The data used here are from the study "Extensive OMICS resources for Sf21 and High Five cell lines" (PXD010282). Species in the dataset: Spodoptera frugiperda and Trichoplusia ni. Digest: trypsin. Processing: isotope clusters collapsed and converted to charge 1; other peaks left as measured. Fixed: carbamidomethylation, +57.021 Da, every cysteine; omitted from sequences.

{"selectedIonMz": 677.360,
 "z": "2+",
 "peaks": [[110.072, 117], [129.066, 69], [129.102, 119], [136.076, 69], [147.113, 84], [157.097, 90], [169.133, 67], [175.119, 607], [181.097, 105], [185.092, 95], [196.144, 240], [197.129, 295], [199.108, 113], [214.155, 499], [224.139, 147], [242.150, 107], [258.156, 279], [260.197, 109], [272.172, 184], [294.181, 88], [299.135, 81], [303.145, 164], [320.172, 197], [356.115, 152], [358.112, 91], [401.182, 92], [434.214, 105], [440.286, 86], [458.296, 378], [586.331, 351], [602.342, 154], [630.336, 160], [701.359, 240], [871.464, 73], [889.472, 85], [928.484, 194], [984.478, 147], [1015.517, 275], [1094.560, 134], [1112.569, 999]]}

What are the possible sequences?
{"QLPSGGLN[Deamidated]GRPEK": "secure, 99%"}

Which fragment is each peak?
y1-H2O+ (129.10); y1+ (147.11); PS-CO internal (157.10); PS internal (185.09); a2+ (214.16); b2-H2O+ (224.14); b2+ (242.15); PSGG internal (299.14); y5+ (586.33); y6+ (701.36); y8+ (871.46); y9+ (928.48); y10+ (1015.52); y11-H2O+ (1094.56); y11+ (1112.57)

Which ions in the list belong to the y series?
y1, y5, y6, y8, y9, y10 and y11.

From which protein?
Geranylgeranyl transferase type-2 subunit beta (LOC118264667, A0A9R0F534, Spodoptera frugiperda), residues 236 to 248 (other genes whose proteins hold it: 2).

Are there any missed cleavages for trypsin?
Count: 0.

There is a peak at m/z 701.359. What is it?
The ion y6+ gives the peak at m/z 701.359; it corresponds to the last 6 residues (NGRPEK), charge 1+.